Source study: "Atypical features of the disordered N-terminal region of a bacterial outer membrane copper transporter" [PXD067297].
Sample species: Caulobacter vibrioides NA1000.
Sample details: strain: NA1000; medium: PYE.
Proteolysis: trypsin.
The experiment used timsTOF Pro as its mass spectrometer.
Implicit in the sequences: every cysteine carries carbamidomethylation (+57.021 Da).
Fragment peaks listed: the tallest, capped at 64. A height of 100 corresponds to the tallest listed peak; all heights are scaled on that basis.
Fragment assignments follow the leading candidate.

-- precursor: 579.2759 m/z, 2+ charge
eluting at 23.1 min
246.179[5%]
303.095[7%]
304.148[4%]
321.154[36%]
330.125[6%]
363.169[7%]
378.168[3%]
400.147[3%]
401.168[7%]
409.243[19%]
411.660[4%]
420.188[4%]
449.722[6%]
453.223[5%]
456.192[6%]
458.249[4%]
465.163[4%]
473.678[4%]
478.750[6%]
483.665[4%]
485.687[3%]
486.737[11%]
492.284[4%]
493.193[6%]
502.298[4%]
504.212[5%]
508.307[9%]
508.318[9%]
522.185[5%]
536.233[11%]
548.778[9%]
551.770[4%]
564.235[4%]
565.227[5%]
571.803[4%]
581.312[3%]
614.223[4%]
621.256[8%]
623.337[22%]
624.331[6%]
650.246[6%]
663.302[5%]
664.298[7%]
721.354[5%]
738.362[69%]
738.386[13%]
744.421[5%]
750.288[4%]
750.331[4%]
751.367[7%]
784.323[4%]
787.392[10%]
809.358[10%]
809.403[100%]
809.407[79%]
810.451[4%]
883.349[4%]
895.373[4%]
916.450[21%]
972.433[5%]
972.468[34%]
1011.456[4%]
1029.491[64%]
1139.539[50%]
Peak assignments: 246.18 [y2] | 409.24 [y3] | 508.32 [y4] | 623.34 [y5] | 738.36 [y6] | 809.40 [y7] | 972.47 [y8] | 486.74 [y8(2+)] | 1029.49 [y9] | 420.19 [b5] | 650.25 [b7] | 1011.46 [b10] | 721.35 [y6-NH3] | 363.17 [int. AGYA] | 378.17 [int. DVY] | 401.17 [int. ADDV] | 465.16 [int. YADD] | 493.19 [int. DDVY]
Candidates:
1) GAGYADDVYVK	99%
Modified residues: none
Chemical formula: C52H76N12O18
Theoretical neutral mass: 1156.5401 Da
Explained intensity: 48%
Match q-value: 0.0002
Protein match: Alanine dehydrogenase (CCNA_03689, A0A0H3CC84)
Residues: 42-52
Organism: Caulobacter vibrioides
Peptide ends: one end was not made by the enzyme